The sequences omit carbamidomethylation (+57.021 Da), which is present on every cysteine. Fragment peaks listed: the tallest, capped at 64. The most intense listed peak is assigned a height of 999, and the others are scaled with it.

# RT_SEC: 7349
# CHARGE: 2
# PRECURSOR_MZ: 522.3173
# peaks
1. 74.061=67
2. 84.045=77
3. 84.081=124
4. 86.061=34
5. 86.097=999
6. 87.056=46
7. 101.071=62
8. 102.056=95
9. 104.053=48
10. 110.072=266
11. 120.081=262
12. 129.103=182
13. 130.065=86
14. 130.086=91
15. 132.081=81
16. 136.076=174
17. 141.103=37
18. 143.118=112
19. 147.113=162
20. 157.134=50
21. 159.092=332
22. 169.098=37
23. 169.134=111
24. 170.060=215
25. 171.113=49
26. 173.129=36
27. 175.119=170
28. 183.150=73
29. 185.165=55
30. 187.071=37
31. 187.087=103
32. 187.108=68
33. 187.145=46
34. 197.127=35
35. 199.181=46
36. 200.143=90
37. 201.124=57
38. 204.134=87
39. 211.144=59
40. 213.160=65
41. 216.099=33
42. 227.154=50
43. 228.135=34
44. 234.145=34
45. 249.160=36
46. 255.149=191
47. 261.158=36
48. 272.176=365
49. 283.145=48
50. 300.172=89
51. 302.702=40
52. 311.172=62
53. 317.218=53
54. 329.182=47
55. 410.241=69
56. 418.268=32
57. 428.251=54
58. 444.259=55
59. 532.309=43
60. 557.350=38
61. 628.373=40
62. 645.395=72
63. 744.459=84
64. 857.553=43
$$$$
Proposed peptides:
1. WIVLNTIGK (near certain, 99%)
Modifications: none | Calculated mass: 1042.6175 Da | Explained intensity: 55% | Bonds covered: 8 of 8 | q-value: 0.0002
Peaks accounted for:
mz,ion
147.113,y1
204.134,y2
317.218,y3
418.268,y4
532.309,y5
645.395,y6
744.459,y7
857.553,y8
300.172,b2
129.103,y1-H2O
130.086,y1-NH3
187.108,y2-NH3
201.124,y4-NH3++
628.373,y6-NH3
272.176,a2
143.118,internal IG-CO
171.113,internal IG
185.165,internal IV-CO
213.160,internal IV
216.099,internal NT
228.135,internal LN
311.172,internal LNT-H2O
329.182,internal LNT
428.251,internal VLNT
74.061,imm T
84.081,imm K-NH3
86.097,imm L/I
87.056,imm N
159.092,imm W

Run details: Species listed for the study: Caenorhabditis elegans and Homo sapiens. Digestion protease: trypsin. These are HCD spectra acquired on Q Exactive HF.